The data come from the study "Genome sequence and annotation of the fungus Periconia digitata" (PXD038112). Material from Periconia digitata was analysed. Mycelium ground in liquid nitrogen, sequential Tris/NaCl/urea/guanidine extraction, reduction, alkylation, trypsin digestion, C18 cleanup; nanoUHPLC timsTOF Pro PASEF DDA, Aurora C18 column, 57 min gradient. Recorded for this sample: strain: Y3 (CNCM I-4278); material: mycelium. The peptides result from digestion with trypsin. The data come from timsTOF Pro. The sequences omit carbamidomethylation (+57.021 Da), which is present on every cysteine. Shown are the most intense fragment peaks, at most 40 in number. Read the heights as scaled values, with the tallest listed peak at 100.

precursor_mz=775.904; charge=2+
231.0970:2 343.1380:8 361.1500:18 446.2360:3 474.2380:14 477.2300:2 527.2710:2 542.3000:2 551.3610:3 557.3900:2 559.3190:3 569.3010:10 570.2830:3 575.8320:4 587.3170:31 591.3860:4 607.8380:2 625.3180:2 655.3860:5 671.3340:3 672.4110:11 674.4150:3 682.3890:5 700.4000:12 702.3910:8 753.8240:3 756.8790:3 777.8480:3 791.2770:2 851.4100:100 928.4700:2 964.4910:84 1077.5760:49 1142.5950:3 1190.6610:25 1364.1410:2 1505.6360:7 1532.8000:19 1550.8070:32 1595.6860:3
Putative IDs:
1) CSLLLLPETFTEK (confidence 90%)
PTMs: only the fixed ones | Explained intensity: 81% | Backbone bonds with an ion: 5 of 12 | Taxon: Periconia digitata
Fragment matches: 231.0970 = int(ET), 343.1380 = b3-H2O, 361.1500 = b3, 474.2380 = b4, 569.3010 = b5-H2O, 587.3170 = b5, 625.3180 = y5, 672.4110 = a6, 682.3890 = b6-H2O, 700.4000 = b6, 851.4100 = y7, 964.4910 = y8, 1077.5760 = y9, 1190.6610 = y10, 1550.8070 = parent